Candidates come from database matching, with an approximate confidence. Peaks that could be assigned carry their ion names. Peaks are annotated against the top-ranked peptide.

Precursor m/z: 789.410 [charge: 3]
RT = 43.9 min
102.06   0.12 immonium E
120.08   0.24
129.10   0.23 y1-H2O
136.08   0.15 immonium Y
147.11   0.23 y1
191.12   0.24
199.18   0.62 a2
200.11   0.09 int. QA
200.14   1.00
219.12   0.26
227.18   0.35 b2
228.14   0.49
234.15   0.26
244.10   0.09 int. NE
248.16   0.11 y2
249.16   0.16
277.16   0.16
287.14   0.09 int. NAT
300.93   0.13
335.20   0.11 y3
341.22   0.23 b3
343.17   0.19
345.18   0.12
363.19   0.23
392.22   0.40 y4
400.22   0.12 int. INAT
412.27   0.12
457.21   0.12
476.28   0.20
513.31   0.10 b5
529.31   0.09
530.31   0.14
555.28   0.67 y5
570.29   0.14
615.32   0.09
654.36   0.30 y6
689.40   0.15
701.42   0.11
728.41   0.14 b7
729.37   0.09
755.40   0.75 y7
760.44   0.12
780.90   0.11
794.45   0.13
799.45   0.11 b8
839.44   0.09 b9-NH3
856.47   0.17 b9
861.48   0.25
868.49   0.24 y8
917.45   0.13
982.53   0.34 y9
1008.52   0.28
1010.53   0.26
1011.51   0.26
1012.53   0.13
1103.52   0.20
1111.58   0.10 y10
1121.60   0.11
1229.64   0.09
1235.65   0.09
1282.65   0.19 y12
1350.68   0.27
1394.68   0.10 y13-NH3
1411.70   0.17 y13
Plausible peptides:
* IINATSQAGVEGNENLTVYGSTK [0.99]
Molecular formula: C100H164N28O38; Calculated mass: 2365.1761 Da; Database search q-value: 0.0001
Likely interfering peptide: NIDNLM(+15.99)TANVIESK (2+), giving b2 228.14, y2 234.15, b3 343.17, y3 363.19, b4 457.21, y4 476.28, b5 570.29, y6 689.40, y8 861.48, y9 1008.52, y10 1121.60, y11 1235.65, y12 1350.68

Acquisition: Experimental condition: material: bacterial cells; medium: meat simulation medium; time: exponential growth phase. The digestion used trypsin. The measurements used Q Exactive HF-X as the mass spectrometer and HCD for fragmentation.